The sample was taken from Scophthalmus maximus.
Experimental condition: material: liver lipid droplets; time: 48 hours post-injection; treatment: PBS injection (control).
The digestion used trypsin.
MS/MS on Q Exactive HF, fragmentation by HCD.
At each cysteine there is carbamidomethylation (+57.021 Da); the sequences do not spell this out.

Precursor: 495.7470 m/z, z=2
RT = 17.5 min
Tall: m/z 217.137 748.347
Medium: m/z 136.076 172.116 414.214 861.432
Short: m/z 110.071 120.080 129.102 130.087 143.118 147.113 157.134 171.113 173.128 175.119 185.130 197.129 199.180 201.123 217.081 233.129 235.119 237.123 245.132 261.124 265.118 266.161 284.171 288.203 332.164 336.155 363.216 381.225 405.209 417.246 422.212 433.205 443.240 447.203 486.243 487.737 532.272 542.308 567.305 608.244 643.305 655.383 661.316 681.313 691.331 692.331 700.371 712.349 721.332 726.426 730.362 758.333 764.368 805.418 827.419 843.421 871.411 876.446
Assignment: YPYWPHK
Conf.: 99%
Formula: C51H63N11O10
Precursor mass error: +3.5 ppm
Explained intensity: 28%
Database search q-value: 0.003
Precursor neutral mass: 989.479 Da
Residues whose order the peaks leave open: none
Annotated peaks:
ion	m/z
imm. H	110.07
y1-H2O	129.10
y1-NH3	130.09
imm. Y	136.08
y1	147.11
a2	233.13
b2	261.12
y2-H2O	266.16
y2	284.17
y3-H2O	363.22
y3	381.23
y6^2	414.21
PYW internal	447.20
y4	567.31
PYWPH internal	681.31
y5	730.36
y6	827.42